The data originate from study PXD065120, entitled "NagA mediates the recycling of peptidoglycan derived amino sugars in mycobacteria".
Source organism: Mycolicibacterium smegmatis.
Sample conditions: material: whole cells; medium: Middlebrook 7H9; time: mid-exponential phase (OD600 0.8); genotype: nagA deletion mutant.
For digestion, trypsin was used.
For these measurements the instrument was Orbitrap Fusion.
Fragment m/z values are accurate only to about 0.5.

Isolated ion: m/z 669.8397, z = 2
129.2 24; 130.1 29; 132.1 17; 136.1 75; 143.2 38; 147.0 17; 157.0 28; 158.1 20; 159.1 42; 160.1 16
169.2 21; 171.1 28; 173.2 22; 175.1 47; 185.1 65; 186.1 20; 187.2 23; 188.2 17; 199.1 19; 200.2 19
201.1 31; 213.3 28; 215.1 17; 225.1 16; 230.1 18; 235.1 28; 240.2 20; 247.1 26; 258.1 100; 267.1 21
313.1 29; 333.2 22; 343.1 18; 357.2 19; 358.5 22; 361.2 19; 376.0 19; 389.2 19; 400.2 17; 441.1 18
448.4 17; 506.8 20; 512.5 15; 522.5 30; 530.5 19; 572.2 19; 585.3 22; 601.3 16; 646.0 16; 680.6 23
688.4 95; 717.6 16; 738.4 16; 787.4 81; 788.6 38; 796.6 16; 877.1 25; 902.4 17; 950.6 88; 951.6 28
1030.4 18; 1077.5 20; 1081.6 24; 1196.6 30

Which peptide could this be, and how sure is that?
AADMYVSLELAR
Posterior probability: 0.99

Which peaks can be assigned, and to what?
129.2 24 [?]; 130.1 29 [?]; 132.1 17 [?]; 136.1 75 [imm. Y]; 143.2 38 [b2]; 147.0 17 [?]; 157.0 28 [y1-H2O]; 158.1 20 [?]; 159.1 42 [?]; 160.1 16 [?]
169.2 21 [?]; 171.1 28 [?]; 173.2 22 [?]; 175.1 47 [y1]; 185.1 65 [?]; 186.1 20 [?]; 187.2 23 [?]; 188.2 17 [?]; 199.1 19 [?]; 200.2 19 [?]
201.1 31 [?]; 213.3 28 [?]; 215.1 17 [?]; 225.1 16 [?]; 230.1 18 [a3]; 235.1 28 [?]; 240.2 20 [b3-H2O]; 247.1 26 [?]; 258.1 100 [b3]; 267.1 21 [?]
313.1 29 [?]; 333.2 22 [?]; 343.1 18 [?]; 357.2 19 [?]; 358.5 22 [?]; 361.2 19 [a4]; 376.0 19 [?]; 389.2 19 [b4]; 400.2 17 [?]; 441.1 18 [?]
448.4 17 [?]; 506.8 20 [?]; 512.5 15 [?]; 522.5 30 [?]; 530.5 19 [?]; 572.2 19 [?]; 585.3 22 [?]; 601.3 16 [y5]; 646.0 16 [?]; 680.6 23 [?]
688.4 95 [y6]; 717.6 16 [?]; 738.4 16 [b7]; 787.4 81 [y7]; 788.6 38 [y7 13C]; 796.6 16 [?]; 877.1 25 [?]; 902.4 17 [?]; 950.6 88 [y8]; 951.6 28 [y8 13C]
1030.4 18 [?]; 1077.5 20 [?]; 1081.6 24 [y9]; 1196.6 30 [y10]

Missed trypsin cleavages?
Count: 0.

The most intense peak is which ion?
m/z 258.1 is due to b3, that is, the first 3 residues (AAD), charge 1+.

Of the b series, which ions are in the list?
b2, b3, b4 and b7.